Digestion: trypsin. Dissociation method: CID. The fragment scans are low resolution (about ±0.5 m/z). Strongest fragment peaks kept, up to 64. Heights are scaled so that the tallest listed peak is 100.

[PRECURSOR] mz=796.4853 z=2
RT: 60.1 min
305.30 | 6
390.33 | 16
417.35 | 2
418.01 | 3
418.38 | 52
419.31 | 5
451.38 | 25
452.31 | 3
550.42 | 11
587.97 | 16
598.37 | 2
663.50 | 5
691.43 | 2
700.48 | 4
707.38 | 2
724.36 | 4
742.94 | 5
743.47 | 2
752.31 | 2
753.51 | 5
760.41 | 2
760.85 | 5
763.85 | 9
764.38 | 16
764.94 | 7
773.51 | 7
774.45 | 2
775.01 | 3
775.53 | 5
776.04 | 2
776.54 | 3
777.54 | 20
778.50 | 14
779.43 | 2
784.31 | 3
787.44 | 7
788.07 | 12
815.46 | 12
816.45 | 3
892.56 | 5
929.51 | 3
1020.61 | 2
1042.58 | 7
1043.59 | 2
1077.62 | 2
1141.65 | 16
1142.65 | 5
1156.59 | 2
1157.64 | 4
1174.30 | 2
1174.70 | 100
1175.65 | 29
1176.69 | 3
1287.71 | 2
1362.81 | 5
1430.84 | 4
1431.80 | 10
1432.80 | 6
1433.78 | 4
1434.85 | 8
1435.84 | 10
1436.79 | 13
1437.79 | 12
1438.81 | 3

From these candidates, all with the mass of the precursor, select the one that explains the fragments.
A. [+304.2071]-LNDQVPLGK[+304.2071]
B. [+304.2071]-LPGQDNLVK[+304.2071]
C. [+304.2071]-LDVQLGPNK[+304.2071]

(B)
Matches (b and y ions) = 6 for A, 15 for B and 6 for C.

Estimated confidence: 0.99
Assigned peaks: y1 = 451.38, y2 = 550.42, y3 = 663.50, y4 = 777.54, y5 = 892.56, y6 = 1020.61, y7 = 1077.62, y8 = 1174.70, y8++ = 587.97, b1 = 418.38, b4 = 700.48, b5 = 815.46, b6 = 929.51, b7 = 1042.58, b8 = 1141.65, y8-H2O = 1156.59, y8-NH3 = 1157.64, a1 = 390.33, b1 isotope = 419.31, y1 isotope = 452.31, b5 isotope = 816.45, b7 isotope = 1043.59, b8 isotope = 1142.65, y8 isotope = 1175.65